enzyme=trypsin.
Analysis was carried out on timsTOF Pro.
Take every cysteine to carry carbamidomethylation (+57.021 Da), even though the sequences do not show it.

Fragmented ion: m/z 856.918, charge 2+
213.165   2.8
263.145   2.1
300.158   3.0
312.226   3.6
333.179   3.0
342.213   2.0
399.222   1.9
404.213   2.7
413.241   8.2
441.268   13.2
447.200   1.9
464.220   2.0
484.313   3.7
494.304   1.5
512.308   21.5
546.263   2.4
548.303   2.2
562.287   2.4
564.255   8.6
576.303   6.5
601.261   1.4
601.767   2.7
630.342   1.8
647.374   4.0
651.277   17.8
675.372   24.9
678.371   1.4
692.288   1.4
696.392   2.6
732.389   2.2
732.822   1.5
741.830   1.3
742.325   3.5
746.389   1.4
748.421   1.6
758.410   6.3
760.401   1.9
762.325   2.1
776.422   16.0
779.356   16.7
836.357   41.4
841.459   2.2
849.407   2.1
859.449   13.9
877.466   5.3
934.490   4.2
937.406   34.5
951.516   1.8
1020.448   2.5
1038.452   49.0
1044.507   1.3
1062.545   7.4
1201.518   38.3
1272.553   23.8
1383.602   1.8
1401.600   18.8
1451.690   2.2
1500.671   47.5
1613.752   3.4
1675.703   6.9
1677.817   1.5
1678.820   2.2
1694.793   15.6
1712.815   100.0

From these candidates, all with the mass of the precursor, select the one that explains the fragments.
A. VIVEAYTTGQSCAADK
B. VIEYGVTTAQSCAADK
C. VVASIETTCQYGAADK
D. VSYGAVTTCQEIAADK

Option A. Match counts for b and y ions: 21 for A, 10 for B, 4 for C and 4 for D.

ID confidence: very high, 99%
Fragment annotation:
333.179: y3 +ADK
404.213: y4 +A
651.277: y6 +SC
836.357: y8 +GQ
937.406: y9 +T
1038.452: y10 +T
1201.518: y11 +Y
601.261: y11(2+)
1272.553: y12 +A
1401.600: y13 +E
1500.671: y14 +V
1613.752: y15 +I
312.226: b3 +VIV
441.268: b4 +E
512.308: b5 +A
675.372: b6 +Y
776.422: b7 +T
877.466: b8 +T
934.490: b9 +G
1062.545: b10 +Q
1451.690: b14
1020.448: y10-H2O
692.288: y13-H2O(2+)
741.830: y14-H2O(2+)
742.325: y14-NH3(2+)
494.304: b5-H2O
758.410: b7-H2O
859.449: b8-H2O
484.313: a5
647.374: a6
748.421: a7
1712.815: p
300.158: VEA internal
413.241: IVEA internal